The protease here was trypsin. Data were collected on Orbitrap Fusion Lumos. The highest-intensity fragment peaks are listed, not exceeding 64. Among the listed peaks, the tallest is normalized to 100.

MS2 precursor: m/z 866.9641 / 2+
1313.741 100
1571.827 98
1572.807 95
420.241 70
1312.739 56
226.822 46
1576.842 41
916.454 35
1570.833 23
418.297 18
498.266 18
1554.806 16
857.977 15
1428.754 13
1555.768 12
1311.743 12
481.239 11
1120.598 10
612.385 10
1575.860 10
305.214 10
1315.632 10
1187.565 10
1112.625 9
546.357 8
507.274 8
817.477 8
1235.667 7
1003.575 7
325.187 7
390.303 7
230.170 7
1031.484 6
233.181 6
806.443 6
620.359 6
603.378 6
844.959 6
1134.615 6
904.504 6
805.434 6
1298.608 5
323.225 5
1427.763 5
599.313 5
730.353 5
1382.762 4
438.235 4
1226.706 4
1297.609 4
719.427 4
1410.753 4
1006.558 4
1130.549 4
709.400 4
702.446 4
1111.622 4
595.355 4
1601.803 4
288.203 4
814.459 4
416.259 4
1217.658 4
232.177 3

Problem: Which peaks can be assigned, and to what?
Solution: 498.266 y4, 599.313 y5 +T, 730.353 y6 +M, 916.454 y8 +SV, 1031.484 y9 +D, 1130.549 y10 +V, 1187.565 y11 +G, 1315.632 y12 +Q, 418.297 b1 +(+304.21)-L, 546.357 b2 +Q, 603.378 b3 +G, 702.446 b4 +V, 817.477 b5 +D, 904.504 b6 +S, 1003.575 b7 +V, 1134.615 b8 +M, 1235.667 b9 +T, 481.239 y4-17, 1297.609 y12-18, 1298.608 y12-17, 1217.658 b9-18, 390.303 a1, 305.214 whole tag

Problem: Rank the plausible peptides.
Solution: (+304.21)-LQGVDSVMTPPER
Assignment confidence: 0.99
Alternatives: -